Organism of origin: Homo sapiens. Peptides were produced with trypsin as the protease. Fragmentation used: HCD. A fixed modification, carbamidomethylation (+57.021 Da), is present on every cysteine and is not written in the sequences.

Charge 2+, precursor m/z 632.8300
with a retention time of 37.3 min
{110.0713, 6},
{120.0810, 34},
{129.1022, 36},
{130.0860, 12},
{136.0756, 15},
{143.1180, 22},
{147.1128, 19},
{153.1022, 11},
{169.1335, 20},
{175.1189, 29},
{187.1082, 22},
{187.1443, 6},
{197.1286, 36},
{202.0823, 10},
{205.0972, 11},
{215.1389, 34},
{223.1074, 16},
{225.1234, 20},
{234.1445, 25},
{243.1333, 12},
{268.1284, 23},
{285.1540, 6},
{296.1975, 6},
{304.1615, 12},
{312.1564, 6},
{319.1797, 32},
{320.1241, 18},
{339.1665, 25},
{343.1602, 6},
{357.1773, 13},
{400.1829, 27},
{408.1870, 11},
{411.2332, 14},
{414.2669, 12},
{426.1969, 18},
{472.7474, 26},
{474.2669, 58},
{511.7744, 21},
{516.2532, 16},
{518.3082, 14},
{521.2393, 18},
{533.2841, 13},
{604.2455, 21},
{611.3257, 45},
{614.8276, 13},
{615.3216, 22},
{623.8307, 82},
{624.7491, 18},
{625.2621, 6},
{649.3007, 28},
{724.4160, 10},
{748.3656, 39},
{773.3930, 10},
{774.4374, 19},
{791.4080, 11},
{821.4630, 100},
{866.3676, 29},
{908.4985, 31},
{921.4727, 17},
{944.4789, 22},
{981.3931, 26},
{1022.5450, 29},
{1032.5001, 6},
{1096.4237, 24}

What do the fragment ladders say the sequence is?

The precursor at m/z 632.8300, charge 2+, has a neutral mass of 1263.645 Da.

y ladder from the C-terminus, baseline water + proton = 19.018:
y1 175.1189: +156.1011 = R
y2 304.1615: +129.0426 = E
y4 474.2669: +170.1054 = a gap consistent with A + V, or G + L/I
y5 611.3257: +137.0588 = H
y6 724.4160: +113.0903 = L/I
y7 821.4630: +97.0470 = P
y8 908.4985: +87.0355 = S
y9 1022.5450: +114.0465 = N
Mass difference, last y ion to MH+: 242.11 = a gap consistent with E + L/I, or N + Q

b ladder, starting at 1.007 for a proton, read from the N-terminus:
b2 243.1333: +242.1260 = a gap consistent with E + L/I, or K + N
b3 357.1773: +114.0440 = N
b ion 791.4080: +434.2307 = a stretch that the mass alone does not identify

Putting the steps together: [242.1260]NSPLH[170.1054]ER. This is not a full sequence. Mass does not tell L from I, so L stands for either.

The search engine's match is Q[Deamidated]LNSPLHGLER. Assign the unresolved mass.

Q[Deamidated]L accounts for the 242.1260 gap (calc. 242.127).
GL accounts for the 170.1054 gap (calc. 170.106).
Total: 1263.657 Da calculated, 1263.645 Da from the precursor.

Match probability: 90%
Assigned peaks:
y1 175.1189
y2 304.1615
y4 474.2669
y5 611.3257
y6 724.4160
y7 821.4630
y7++ 411.2332
y8 908.4985
y9 1022.5450
y9++ 511.7744
b2 243.1333
b3 357.1773
b7 791.4080
b2-H2O 225.1234
b3-H2O 339.1665
b4-H2O 426.1969
b7-H2O 773.3930
b9-NH3 944.4789
b9-NH3++ 472.7474
a2 215.1389
parent-H2O++ 623.8307
internal-NS 202.0823
internal-PLHGL 518.3082
imm(H) 110.0713